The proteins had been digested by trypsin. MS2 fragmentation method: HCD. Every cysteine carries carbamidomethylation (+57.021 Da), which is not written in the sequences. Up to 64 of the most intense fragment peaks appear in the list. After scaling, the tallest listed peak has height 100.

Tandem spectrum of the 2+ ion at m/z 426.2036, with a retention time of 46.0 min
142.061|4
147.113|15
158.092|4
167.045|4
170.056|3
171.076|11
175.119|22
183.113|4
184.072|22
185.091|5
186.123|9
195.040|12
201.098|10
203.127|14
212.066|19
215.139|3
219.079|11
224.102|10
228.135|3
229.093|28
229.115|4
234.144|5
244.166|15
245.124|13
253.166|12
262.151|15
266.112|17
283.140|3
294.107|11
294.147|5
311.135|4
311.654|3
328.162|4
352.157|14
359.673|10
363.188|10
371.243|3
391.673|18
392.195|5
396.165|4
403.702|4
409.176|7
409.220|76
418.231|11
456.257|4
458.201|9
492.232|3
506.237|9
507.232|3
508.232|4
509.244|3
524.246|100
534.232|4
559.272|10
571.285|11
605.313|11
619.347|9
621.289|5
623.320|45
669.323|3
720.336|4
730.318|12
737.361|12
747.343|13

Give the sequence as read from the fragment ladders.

Precursor: m/z 426.2036; charge: 2+; neutral mass: 850.393 Da.

y series | from C-terminus | start H2O + H+ (19.018):
y1 175.119: +156.101 = R
y2 262.151: +87.032 = S
y3 409.220: +147.069 = F
y4 524.246: +115.026 = D
y5 623.320: +99.074 = V
y6 737.361: +114.041 = N
Step from the final y ion to the whole peptide (MH+): 114.04 = N

b ladder, starting at 1.007 for a proton, read from the N-terminus:
b2 229.093: +228.086 = maybe M + P, or N + N; order not shown
b3 328.162: +99.069 = V

The peptide that matches is NNVDFSR, with a calculated mass of 850.393 Da.

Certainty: 99%
Fragment matches: 158.092 (y1-NH3+), 175.119 (y1+), 201.098 (a2+), 212.066 (b2-NH3+), 229.093 (b2+), 245.124 (y2-NH3+), 262.151 (y2+), 311.135 (b3-NH3+), 328.162 (b3+), 392.195 (y3-NH3+), 409.220 (y3+), 506.237 (y4-H2O+), 524.246 (y4+), 623.320 (y5+), 720.336 (y6-NH3+), 737.361 (y6+)